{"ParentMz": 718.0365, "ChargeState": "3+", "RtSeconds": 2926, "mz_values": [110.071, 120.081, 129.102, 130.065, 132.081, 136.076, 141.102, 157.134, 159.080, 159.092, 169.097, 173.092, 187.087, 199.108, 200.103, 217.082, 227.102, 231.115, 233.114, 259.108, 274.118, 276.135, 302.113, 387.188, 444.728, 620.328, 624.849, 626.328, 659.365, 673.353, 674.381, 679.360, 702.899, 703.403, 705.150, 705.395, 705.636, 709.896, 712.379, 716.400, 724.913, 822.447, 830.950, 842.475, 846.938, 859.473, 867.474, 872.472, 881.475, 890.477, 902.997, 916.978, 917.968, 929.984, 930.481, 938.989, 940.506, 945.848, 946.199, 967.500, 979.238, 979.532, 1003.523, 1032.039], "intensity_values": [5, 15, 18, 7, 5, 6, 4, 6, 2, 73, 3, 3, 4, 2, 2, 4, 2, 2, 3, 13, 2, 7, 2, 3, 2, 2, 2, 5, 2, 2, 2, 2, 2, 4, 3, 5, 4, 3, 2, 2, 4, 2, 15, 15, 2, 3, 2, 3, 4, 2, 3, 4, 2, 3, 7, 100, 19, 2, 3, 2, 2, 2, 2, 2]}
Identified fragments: 120.081 (immonium F) | 136.076 (immonium Y) | 157.134 (a2) | 159.092 (immonium W) | 199.108 (int(TP)) | 217.082 (int(DT)) | 274.118 (int(DW-CO)) | 276.135 (y2) | 302.113 (int(DW)) | 624.849 (b10(2+)) | 674.381 (b11(2+)) | 716.400 (b12-NH3(2+)) | 724.913 (b12(2+)) | 822.447 (b14-NH3(2+)) | 830.950 (b14(2+)) | 872.472 (b15-H2O(2+)) | 881.475 (b15(2+)) | 929.984 (b16-H2O(2+)) | 930.481 (b16-NH3(2+)) | 938.989 (b16(2+)) | 1032.039 (b17(2+))
Call: AIQNRFKYARVTPDTDWA (prob. 90%)
Modified residues: none; Formula: C97H146N28O28; Precursor mass error: +0.7 ppm; Backbone bonds with an ion: 7 of 17; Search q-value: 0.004

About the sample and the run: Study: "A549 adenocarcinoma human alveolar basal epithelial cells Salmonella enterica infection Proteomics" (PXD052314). The study covers Escherichia coli and Homo sapiens. Conditions of this sample: strain: A549; material: cells. Digestion protocol: none (no protease). Peptides were fragmented with HCD and the spectra were recorded on Orbitrap Exploris 480.